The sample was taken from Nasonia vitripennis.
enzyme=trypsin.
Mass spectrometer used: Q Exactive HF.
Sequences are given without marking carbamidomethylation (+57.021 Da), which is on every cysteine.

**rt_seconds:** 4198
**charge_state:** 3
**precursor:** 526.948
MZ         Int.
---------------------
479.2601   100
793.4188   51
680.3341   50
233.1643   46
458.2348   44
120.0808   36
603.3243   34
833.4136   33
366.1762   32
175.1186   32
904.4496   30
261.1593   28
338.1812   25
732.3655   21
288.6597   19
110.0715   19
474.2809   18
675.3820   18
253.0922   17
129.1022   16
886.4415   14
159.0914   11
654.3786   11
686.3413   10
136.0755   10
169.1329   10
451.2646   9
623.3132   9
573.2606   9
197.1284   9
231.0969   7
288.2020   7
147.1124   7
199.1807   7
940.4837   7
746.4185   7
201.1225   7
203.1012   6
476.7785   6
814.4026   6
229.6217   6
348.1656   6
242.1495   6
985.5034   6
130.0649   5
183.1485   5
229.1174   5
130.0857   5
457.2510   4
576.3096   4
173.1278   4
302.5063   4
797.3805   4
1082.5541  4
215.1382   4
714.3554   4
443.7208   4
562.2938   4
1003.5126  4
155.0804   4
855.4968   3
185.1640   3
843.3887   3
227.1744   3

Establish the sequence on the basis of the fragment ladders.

The precursor appears at m/z 526.948 with charge 3+; its neutral mass is 1577.822 Da.

y ions in order from the C-terminus, measured from water plus a proton (19.018):
y1 175.1186: +156.1008 = R
y2 288.2020: +113.0834 = L/I
y3 474.2809: +186.0789 = W
y4 603.3243: +129.0434 = E
y5 732.3655: +129.0412 = E
y6 833.4136: +101.0481 = T
y7 904.4496: +71.0360 = A
y8 1003.5126: +99.0630 = V
From the last y ion to the intact peptide (MH+): 575.32 = residues not identified by this step

In the b series, reading runs from the N-terminus and begins at a proton (1.007):
b2 253.0922: +252.0849 = a gap that fits D + H (order open)
b3 366.1762: +113.0840 = L/I
b4 479.2601: +113.0839 = L/I
b5 576.3096: +97.0495 = P
b6 675.3820: +99.0724 = V
b7 746.4185: +71.0365 = A

These steps get as far as [252.0849]LLPVATEEWLR, leaving the gaps open. Read L as L or I.

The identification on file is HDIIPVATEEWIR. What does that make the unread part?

HD weighs 252.086, for the gap of 252.0849.
Total: 1577.820 Da calculated, 1577.822 Da from the precursor.

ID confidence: 99%
Assignments: 110.0715 -> imm H; 159.0914 -> imm W; 169.1329 -> internal-PV-CO; 175.1186 -> y1; 197.1284 -> internal-PV; 199.1807 -> internal-II-CO; 201.1225 -> internal-DI-CO; 203.1012 -> internal-TE-CO; 227.1744 -> internal-II; 229.1174 -> internal-DI; 231.0969 -> internal-TE; 253.0922 -> b2; 288.2020 -> y2; 288.6597 -> b5 2+; 338.1812 -> a3; 348.1656 -> b3-H2O; 366.1762 -> b3; 443.7208 -> y7-H2O 2+; 451.2646 -> a4; 457.2510 -> y3-NH3; 474.2809 -> y3; 479.2601 -> b4; 576.3096 -> b5; 603.3243 -> y4; 675.3820 -> b6; 714.3554 -> y5-H2O; 732.3655 -> y5; 746.4185 -> b7; 833.4136 -> y6; 886.4415 -> y7-H2O; 904.4496 -> y7; 985.5034 -> y8-H2O; 1003.5126 -> y8; 1082.5541 -> y9-H2O
Likely interfering peptide: LFIGGLDYR/2 at m/z 527.29, with 261.1593 -> b2; 623.3132 -> y5; 680.3341 -> y6; 793.4188 -> y7; 940.4837 -> y8